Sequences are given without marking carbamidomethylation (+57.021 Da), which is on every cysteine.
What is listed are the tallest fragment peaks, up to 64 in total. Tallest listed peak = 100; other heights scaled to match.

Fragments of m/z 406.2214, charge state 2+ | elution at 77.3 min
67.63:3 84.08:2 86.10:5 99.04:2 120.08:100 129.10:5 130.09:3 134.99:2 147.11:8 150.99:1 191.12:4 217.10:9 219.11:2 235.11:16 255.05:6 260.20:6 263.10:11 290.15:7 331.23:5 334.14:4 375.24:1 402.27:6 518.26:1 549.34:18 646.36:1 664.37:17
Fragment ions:
84.08 K-NH3 immonium
86.10 L/I immonium
120.08 F immonium
129.10 y(1)-H2O
130.09 y(1)-NH3
147.11 y(1)
191.12 int. FA-CO
219.11 int. FA
235.11 a(2)
260.20 y(2)
263.10 b(2)
290.15 int. FAA
331.23 y(3)
334.14 int. DFA
402.27 y(4)
549.34 y(5)
646.36 y(6)-H2O
664.37 y(6)
Rank 1: FDFAALK
Confidence in the match: high, 99%
Molecular formula: C40H58N8O10; Theoretical neutral mass: 810.4276 Da; Cleavages seen: 6 of 6; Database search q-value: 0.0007; Stretches of unproven order: none

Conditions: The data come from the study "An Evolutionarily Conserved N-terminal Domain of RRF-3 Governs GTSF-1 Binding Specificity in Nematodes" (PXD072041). The study's record names Caenorhabditis briggsae and Pristionchus pacificus. The sample: material: whole animals (gravid adults); genotype: wild type; treatment: IgG control (rabbit IgG); time: adult; extract: immunoprecipitation. Digestion: trypsin. The peptide ions were fragmented by HCD; the mass spectrometer was Q Exactive Plus.